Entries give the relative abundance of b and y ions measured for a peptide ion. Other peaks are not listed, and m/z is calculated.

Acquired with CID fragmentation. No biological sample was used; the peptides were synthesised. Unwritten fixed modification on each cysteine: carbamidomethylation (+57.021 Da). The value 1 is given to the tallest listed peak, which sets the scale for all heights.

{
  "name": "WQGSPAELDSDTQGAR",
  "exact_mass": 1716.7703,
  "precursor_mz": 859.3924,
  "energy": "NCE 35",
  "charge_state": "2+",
  "mz": [303.178, 315.145, 372.167, 425.188, 431.236, 459.199, 532.284, 627.289, 630.297, 647.311, 673.813, 702.323, 734.343, 756.331, 766.353, 849.370, 869.415, 962.454, 984.442, 1091.496, 1162.533, 1186.501, 1259.586, 1287.549, 1346.618, 1403.640, 1415.607, 1543.666],
  "intensity": [0.03, 0.10, 0.03, 0.03, 0.04, 0.09, 0.15, 0.02, 0.14, 0.06, 0.03, 0.04, 0.22, 0.06, 0.05, 0.30, 0.02, 0.33, 0.09, 0.16, 0.06, 0.07, 1.00, 0.01, 0.08, 0.61, 0.02, 0.02],
  "label": ["y3", "b2", "b3", "y8 2+", "y4", "b4", "y5", "b6", "y12 2+", "y6", "y13 2+", "y14 2+", "y7", "b7", "y15 2+", "y8", "b8", "y9", "b9", "y10", "y11", "b11", "y12", "b12", "y13", "y14", "b13", "b15"]
}

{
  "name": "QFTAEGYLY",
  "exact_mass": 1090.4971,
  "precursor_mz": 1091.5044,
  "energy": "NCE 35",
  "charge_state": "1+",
  "mz": [448.219, 458.229, 515.250, 577.262, 634.283, 644.293, 715.330, 797.346, 816.377, 910.430, 963.446],
  "intensity": [0.02, 0.02, 0.03, 0.14, 0.07, 0.10, 0.10, 0.55, 0.11, 1.00, 0.01],
  "label": ["b4", "y3", "y4", "b5", "b6", "y5", "y6", "b7", "y7", "b8", "y8"]
}

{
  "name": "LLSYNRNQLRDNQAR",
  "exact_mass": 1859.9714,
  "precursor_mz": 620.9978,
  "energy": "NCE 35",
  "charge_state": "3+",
  "mz": [227.175, 246.156, 314.207, 374.215, 436.738, 488.258, 500.768, 557.789, 603.284, 629.854, 687.368, 744.389, 747.415, 808.419, 817.909, 843.937, 861.458, 989.516],
  "intensity": [0.08, 0.03, 0.05, 0.03, 0.08, 0.92, 0.05, 0.24, 0.32, 0.11, 0.79, 0.26, 0.05, 0.26, 0.21, 1.00, 0.05, 0.05],
  "label": ["b2", "y2", "b3", "y3", "y7 2+", "y4", "y8 2+", "y9 2+", "y5", "b10 2+", "b11 2+", "b12 2+", "b6", "b13 2+", "y13 2+", "b14 2+", "b7", "b8"]
}